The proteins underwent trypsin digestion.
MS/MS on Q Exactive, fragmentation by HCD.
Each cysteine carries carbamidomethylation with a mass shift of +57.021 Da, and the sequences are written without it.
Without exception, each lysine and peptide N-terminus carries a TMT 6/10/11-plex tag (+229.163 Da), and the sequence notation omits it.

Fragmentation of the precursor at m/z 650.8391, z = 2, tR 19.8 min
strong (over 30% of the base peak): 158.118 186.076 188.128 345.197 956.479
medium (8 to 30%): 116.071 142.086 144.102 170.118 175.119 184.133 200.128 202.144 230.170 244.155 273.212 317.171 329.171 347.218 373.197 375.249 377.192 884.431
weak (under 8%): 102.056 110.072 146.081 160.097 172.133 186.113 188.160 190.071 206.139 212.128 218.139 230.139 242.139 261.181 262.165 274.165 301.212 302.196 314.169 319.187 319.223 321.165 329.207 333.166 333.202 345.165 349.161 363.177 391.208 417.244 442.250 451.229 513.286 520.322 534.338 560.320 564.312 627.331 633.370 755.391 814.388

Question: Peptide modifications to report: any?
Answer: Nope.

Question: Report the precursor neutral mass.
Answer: M = (m/z − 1.00728) × 2 = 1299.664 Da.

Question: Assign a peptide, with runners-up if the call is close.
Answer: DPANQEIER (99%)

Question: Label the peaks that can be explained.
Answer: {"y1": 175.119, "y3": 417.244, "y8": 956.479, "b1": 345.197, "b2": 442.250, "b3": 513.286, "b4": 627.331, "b5": 755.391, "b6": 884.431, "imm. E": 102.056, "whole tag": 230.170}

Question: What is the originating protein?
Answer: Aconitate hydratase, mitochondrial (Aco2, Q99KI0), residues 76 to 84.

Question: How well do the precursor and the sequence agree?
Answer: theoretical_mz=650.8384; error=+1.1 ppm.

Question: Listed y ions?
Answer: y1, y3 and y8.

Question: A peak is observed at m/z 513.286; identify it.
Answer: m/z 513.286: b3, the first 3 residues (DPA), charge 1+.